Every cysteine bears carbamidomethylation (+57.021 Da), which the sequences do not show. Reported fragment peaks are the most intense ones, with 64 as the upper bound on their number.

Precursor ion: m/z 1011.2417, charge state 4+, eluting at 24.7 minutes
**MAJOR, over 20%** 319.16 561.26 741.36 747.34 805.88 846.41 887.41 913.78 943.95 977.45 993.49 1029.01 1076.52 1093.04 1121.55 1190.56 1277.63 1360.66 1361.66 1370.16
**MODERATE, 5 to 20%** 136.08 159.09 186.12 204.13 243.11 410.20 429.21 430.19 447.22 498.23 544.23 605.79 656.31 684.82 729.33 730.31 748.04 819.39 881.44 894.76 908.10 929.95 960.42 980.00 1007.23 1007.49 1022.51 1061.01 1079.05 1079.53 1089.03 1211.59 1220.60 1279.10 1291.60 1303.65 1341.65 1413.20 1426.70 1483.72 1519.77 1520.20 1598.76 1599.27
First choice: YRRPMDVYETGIEYIVAQGPTNQGLNVMVWNQN[Deamidated]GK (99%)
PTMs: deamidation on N33; Molecular formula: C178H273N49O55S2; Calculated mass: 4040.9513 Da; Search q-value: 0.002; Source protein: ADAMTS-like protein 2 (Adamtsl2, Q7TSK7); Residues: 286-320; Residues whose order the peaks leave open: Y1-D6, V7-E9, P20-T21, G34-K35
Peak identities: [(136.08, "Y immonium"), (159.09, "W immonium"), (186.12, "y2-H2O"), (204.13, "y2"), (243.11, "internal-NQ"), (319.16, "y3"), (410.20, "b6 2+"), (429.21, "y4-H2O"), (430.19, "y4-NH3"), (447.22, "y4"), (498.23, "internal-PTNQG"), (561.26, "y5"), (605.79, "b9 2+"), (656.31, "b10 2+"), (684.82, "b11 2+"), (730.31, "y6-NH3"), (741.36, "b12 2+"), (747.34, "y6"), (748.04, "b19 3+"), (805.88, "b13 2+"), (819.39, "b6"), (846.41, "y7"), (887.41, "b14 2+"), (894.76, "b23 3+"), (913.78, "b24 3+"), (943.95, "b15 2+"), (960.42, "y8-NH3"), (977.45, "y8"), (993.49, "b16 2+"), (1022.51, "b27 3+"), (1029.01, "b17 2+"), (1076.52, "y9"), (1093.04, "b18 2+"), (1121.55, "b19 2+"), (1190.56, "y10"), (1211.59, "b21-H2O 2+"), (1220.60, "b21 2+"), (1277.63, "b22 2+"), (1303.65, "y11"), (1341.65, "b23 2+"), (1360.66, "y12"), (1361.66, "y12 isotope"), (1370.16, "b24 2+"), (1426.70, "b25 2+"), (1483.72, "b26 2+"), (1598.76, "b28 2+"), (1599.27, "b28 2+ isotope")]

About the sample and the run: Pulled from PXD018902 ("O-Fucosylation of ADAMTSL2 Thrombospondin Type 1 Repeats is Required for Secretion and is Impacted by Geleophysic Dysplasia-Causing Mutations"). The sample originates from Mus musculus. Conditions of this sample: strain: HEK293T (expression host); material: purified recombinant ADAMTSL2-Myc-6xHis protein. Digested with trypsin. Instrument used: Q Exactive. Fragmentation used: HCD.